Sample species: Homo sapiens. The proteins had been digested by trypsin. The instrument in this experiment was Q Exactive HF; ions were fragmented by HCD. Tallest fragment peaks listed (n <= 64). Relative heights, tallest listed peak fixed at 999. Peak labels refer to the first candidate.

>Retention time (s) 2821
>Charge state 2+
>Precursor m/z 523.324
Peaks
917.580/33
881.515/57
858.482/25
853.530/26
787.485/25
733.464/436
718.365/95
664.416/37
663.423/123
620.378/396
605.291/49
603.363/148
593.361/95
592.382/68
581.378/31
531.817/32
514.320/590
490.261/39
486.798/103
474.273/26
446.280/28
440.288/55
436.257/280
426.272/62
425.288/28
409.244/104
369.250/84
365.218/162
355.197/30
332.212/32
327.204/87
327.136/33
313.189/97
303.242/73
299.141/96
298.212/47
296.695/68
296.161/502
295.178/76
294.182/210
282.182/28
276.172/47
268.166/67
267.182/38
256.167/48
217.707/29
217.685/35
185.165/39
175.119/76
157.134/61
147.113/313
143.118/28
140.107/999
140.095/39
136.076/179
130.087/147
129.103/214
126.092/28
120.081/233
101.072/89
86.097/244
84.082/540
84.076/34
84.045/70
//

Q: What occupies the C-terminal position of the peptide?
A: It is lysine (K).

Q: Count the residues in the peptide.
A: The peptide is 8 residues long.

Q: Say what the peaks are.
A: y1 +K (147.113); y2 +F (294.182); y3 +A (365.218); y4 +A (436.257); y5 +K(+56.03) (620.378); y6 +I (733.464); y7 +K(+56.03) (917.580); b2 +QK(+56.03) (313.189); b3 +I (426.272); y1-H2O (129.103); y1-NH3 (130.087); y2-H2O (276.172); b2-H2O (295.178); b2-NH3 (296.161); b3-NH3 (409.244); b4-H2O (592.382); b4-H2O^2 (296.695); b5-H2O (663.423); b5-H2O^2 (332.212); a1 (101.072); precursor-H2O^2 (514.320); internal K(+56.03)A (256.167); internal K(+56.03)I (298.212); internal K(+56.03)AA (327.204); internal IK(+56.03)A (369.250); internal IK(+56.03)AA (440.288); internal K(+56.03)AAF (474.273); immonium Q-NH3 (84.045); immonium K-NH3 (84.082); immonium L/I (86.097); immonium F (120.081)

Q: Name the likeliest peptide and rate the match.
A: QK(+56.03)IK(+56.03)AAFK
P(correct): 90%

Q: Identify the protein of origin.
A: Annexin A7 (ANXA7, P20073), residues 221 to 228.

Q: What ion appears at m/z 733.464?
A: m/z 733.464 is labelled y6, which refers to the last 6 residues (IKAAFK), charge 1+.

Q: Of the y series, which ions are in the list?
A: y1, y2, y3, y4, y5, y6 and y7.

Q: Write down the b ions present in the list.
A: b2 and b3.